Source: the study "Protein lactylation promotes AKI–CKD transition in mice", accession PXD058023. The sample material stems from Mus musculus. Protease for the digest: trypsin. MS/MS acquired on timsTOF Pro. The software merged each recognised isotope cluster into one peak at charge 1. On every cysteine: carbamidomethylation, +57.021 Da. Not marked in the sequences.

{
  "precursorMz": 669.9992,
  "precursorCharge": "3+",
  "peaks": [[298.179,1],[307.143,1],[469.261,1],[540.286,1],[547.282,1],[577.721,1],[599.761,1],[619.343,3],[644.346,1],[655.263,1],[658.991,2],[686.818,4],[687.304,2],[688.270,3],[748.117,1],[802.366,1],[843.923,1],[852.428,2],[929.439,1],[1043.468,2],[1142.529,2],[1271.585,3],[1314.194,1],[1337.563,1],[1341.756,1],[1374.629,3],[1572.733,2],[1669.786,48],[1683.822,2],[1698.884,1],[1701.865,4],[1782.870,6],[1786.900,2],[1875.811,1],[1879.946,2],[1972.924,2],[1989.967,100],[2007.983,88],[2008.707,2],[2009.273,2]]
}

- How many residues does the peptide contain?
  Length: 16 residues.

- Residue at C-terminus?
  K = lysine.

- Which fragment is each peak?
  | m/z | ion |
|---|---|
| 2007.983 | precursor |
| 1669.786 | y13 |
| 1782.870 | y14 |
| 686.818 | y11(2+) |
| 1701.865 | b14 |
| 1271.585 | y10 |
| 688.270 | y5 |
| 619.343 | b5-NH3 |
| 1142.529 | y9 |
| 1043.468 | y8 |
| 1683.822 | b14-H2O |
| 1572.733 | y12 |
| 1879.946 | y15 |
| 307.143 | y2 |
| 540.286 | b9(2+) |

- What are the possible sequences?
    QPLPK[Lactyl]TEVNQIHEDCK (prob. 90%)

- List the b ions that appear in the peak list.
  b9 and b14.

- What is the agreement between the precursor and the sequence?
  Using the theoretical m/z of 669.9983, one obtains an error of +1.3 ppm.